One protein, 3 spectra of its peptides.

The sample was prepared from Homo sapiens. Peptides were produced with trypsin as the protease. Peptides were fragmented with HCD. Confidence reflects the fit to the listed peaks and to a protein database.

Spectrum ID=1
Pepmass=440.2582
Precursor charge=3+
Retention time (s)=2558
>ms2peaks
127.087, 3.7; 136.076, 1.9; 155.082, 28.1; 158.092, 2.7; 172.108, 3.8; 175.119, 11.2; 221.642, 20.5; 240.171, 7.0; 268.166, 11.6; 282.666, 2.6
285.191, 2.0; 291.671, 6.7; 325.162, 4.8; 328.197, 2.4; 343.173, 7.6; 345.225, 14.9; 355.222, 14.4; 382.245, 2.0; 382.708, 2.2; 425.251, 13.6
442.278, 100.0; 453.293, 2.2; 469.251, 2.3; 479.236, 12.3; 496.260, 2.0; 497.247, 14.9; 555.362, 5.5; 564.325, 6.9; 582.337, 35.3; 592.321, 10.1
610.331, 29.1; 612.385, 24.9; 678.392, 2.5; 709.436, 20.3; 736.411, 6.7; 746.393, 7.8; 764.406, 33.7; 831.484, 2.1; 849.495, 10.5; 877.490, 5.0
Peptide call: EGRPGIPGLPGLR
P(correct): 99%
Explained peaks: 175.119 [y1] | 345.225 [y3] | 442.278 [y4] | 221.642 [y4++] | 555.362 [y5] | 612.385 [y6] | 709.436 [y7] | 355.222 [y7++] | 343.173 [b3] | 497.247 [b5] | 610.331 [b6] | 764.406 [b8] | 382.708 [b8++] | 877.490 [b9] | 158.092 [y1-NH3] | 328.197 [y3-NH3] | 425.251 [y4-NH3] | 325.162 [b3-H2O] | 479.236 [b5-H2O] | 592.321 [b6-H2O] | 746.393 [b8-H2O] | 469.251 [a5] | 582.337 [a6] | 736.411 [a8] | 849.495 [a9] | 127.087 [internal-PG-CO] | 155.082 [internal-PG] | 268.166 [internal-PGI]

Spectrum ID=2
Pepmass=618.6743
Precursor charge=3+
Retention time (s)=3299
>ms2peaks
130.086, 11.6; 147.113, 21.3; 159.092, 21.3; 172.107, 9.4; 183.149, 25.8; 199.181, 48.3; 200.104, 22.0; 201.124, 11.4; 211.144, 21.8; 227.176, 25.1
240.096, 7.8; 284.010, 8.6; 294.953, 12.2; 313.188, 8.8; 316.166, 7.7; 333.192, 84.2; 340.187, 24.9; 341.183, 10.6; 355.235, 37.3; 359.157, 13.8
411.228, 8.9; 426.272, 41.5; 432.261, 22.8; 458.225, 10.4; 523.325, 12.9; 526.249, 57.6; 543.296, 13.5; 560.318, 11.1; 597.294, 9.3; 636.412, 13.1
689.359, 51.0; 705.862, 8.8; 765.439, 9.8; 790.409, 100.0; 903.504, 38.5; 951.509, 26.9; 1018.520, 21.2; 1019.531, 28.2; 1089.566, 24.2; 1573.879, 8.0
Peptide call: LLQAPLQ[Deamidated]ADLTEQVWK
P(correct): 95%
Explained peaks: 147.113 [y1] | 333.192 [y2] | 432.261 [y3] | 560.318 [y4] | 689.359 [y5] | 790.409 [y6] | 903.504 [y7] | 1018.520 [y8] | 1089.566 [y9] | 227.176 [b2] | 355.235 [b3] | 426.272 [b4] | 523.325 [b5] | 636.412 [b6] | 765.439 [b7] | 951.509 [b9] | 130.086 [y1-NH3] | 316.166 [y2-NH3] | 543.296 [y4-NH3] | 705.862 [y12-H2O++] | 199.181 [a2] | 172.107 [internal-QA-CO] | 183.149 [internal-PL-CO] | 200.104 [internal-QA] | 211.144 [internal-PL] | 313.188 [internal-LQA] | 340.187 [internal-PLQ[Deamidated]] | 359.157 [internal-TEQ] | 458.225 [internal-TEQV] | 526.249 [internal-PLQ[Deamidated]AD] | 159.092 [imm W]

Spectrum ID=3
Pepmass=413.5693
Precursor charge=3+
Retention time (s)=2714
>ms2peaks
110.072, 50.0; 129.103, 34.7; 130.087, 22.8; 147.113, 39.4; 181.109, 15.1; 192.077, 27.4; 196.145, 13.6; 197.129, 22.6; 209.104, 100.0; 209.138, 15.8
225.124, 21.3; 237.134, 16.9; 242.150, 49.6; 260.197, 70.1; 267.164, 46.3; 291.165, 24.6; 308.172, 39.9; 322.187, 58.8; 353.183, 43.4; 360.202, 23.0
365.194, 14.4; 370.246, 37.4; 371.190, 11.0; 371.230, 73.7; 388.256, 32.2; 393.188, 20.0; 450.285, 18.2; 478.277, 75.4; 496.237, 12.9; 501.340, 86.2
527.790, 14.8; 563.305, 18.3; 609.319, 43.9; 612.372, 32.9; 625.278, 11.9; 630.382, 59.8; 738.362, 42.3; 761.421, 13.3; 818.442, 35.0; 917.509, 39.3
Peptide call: LAHVGMELQLK
P(correct): 99%
Explained peaks: 147.113 [y1] | 260.197 [y2] | 388.256 [y3] | 501.340 [y4] | 630.382 [y5] | 761.421 [y6] | 818.442 [y7] | 917.509 [y8] | 527.790 [y9++] | 563.305 [y10++] | 322.187 [b3] | 478.277 [b5] | 609.319 [b6] | 738.362 [b7] | 129.103 [y1-H2O] | 130.087 [y1-NH3] | 370.246 [y3-H2O] | 371.230 [y3-NH3] | 612.372 [y5-H2O] | 450.285 [a5] | 181.109 [internal-AH-CO] | 209.104 [internal-AH] | 209.138 [internal-HV-CO] | 237.134 [internal-HV] | 242.150 [internal-LQ] | 308.172 [internal-AHV] | 353.183 [internal-ELQ-H2O] | 365.194 [internal-AHVG] | 371.190 [internal-ELQ] | 110.072 [imm H]

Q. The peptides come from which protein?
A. Scavenger receptor class A member 5 (SCARA5, Q6ZMJ2).

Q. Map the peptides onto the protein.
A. LLQAPLQADLTEQVWK (112-127), LAHVGMELQLK (264-274), EGRPGIPGLPGLR (320-332).

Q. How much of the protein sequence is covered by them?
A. A total of 40 of 495 residues (8%).